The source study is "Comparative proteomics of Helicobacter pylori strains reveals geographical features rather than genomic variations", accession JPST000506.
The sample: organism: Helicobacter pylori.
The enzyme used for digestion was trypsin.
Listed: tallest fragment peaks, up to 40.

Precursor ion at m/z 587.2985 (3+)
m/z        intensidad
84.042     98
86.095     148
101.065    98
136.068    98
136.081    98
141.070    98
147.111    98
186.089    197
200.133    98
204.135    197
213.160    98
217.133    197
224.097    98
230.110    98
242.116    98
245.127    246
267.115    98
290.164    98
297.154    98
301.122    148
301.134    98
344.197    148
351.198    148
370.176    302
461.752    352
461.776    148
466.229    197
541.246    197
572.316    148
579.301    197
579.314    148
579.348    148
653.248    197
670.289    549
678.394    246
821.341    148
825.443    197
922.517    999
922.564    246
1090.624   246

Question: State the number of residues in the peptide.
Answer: Its length is 17 residues.

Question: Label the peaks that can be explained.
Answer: 147.111 is y1 +K; 204.135 is y2 +G; 351.198 is y3 +F; 466.229 is y4 +D; 579.314 is y5 +I; 290.164 is y5 2+; 678.394 is y6 +V; 825.443 is y7 +F; 922.517 is y8 +P; 461.752 is y8 2+; 186.089 is b2 +AN; 670.289 is b7; 653.248 is b7-NH3; 821.341 is b9-NH3; 213.160 is internal-VI; 242.116 is internal-PGS; 344.197 is internal-PFV; 370.176 is internal-PGSQ; 86.095 is immonium L/I

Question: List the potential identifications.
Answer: ANDPGSQPAPFVIDFGK
ID confidence: near certain
Other contenders: none